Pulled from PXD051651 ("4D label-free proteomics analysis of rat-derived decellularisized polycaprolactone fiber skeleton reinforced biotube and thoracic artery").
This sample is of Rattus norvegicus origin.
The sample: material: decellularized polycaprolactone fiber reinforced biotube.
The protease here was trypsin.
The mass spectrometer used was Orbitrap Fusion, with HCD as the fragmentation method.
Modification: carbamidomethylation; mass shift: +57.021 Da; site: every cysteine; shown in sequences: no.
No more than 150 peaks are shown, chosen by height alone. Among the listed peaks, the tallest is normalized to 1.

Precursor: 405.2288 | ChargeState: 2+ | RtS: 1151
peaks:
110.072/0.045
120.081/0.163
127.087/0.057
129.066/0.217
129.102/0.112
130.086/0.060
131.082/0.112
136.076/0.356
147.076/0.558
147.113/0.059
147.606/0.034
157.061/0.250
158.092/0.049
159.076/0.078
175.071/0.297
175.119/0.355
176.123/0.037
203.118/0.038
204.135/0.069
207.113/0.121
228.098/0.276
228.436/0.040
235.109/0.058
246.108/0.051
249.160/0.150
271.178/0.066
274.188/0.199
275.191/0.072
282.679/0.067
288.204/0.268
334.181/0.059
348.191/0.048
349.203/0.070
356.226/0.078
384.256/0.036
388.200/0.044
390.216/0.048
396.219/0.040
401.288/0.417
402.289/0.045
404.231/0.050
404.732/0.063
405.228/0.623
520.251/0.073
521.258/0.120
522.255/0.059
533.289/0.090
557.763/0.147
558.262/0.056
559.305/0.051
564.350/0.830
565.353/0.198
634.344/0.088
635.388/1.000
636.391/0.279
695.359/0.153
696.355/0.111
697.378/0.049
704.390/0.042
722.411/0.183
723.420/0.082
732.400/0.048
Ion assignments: y5 = 635.388, y4 = 564.350, prec++ = 405.228, a2 = 147.076, y3 = 401.288, imm. Y = 136.076, y1 = 175.119, b2 = 175.071, y5 M+1 = 636.391, b3-H2O = 228.098, y2 = 288.204, b2-H2O = 157.061, y4 M+1 = 565.353, y6 = 722.411, int AY-CO = 207.113, int SA-CO = 131.082, y6 M+1 = 723.420, int SA = 159.076, y4++ = 282.679, y2-NH3 = 271.178, b5 = 522.255, int AY = 235.109, b3 = 246.108, y1-NH3 = 158.092, int AYI = 348.191, y3 M+1 = 402.289, prec-H2O++ = 396.219, y1 M+1 = 176.123, y3-NH3 = 384.256
Peptide matches:
1) SSAYILR - almost certain, 99%
Explained intensity: 71%
Bonds covered: 6 of 6
Neutral mass: 808.443 Da
Stretches of unproven order: none